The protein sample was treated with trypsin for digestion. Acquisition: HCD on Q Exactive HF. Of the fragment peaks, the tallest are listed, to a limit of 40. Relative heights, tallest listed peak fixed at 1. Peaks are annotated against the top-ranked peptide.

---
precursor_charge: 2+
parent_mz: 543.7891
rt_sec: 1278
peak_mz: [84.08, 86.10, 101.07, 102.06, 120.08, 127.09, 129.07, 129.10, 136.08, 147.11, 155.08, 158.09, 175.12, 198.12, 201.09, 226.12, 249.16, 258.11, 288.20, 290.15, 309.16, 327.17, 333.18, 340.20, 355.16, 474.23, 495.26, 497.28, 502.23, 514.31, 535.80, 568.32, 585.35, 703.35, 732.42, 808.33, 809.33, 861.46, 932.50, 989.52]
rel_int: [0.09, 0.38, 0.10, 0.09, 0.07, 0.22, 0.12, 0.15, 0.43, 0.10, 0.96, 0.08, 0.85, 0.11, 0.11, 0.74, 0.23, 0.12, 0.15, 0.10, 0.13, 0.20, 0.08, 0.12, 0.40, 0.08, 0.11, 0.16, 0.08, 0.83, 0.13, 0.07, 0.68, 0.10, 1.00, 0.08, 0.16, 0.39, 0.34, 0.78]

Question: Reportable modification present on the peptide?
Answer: Nope.

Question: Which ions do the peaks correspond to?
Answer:
ion	m/z
y(1)	175.12
y(4)	514.31
y(5)	585.35
y(6)	732.42
y(7)	861.46
y(8)	932.50
y(9)	989.52
y(9)^2	495.26
b(2)	155.08
b(3)	226.12
b(4)	355.16
b(5)	502.23
y(1)-NH3	158.09
y(4)-NH3	497.28
y(5)-NH3	568.32
a(2)	127.09
a(3)	198.12
a(4)	327.17
a(5)	474.23
internal GA-CO	101.07
internal GA	129.07
internal AE	201.09
internal GAE	258.11
internal PNK	340.20
Imm-K-NH3	84.08
Imm-E	102.06
Imm-F	120.08

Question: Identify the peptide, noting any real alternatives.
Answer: PGAEFAPNKR
Certainty: 99%

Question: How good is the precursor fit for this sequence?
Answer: The calculated m/z is 543.7882, so the error is +1.7 ppm.